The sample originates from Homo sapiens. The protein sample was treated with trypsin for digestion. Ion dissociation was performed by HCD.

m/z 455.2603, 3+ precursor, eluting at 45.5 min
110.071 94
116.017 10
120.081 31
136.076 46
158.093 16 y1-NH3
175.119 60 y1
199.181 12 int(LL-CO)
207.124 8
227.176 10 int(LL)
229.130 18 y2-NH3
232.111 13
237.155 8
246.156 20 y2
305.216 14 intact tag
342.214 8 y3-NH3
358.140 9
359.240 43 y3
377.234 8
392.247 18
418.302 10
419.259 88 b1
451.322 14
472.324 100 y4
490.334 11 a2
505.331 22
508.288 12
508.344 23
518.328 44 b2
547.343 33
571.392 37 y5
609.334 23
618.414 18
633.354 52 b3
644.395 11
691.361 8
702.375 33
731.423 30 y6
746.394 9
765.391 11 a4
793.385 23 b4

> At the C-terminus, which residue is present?
Arginine (R).

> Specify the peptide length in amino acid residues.
Its length is 9 residues.

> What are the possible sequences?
{"(+304.21)-NVDC(+57.02)VLLAR": 0.99}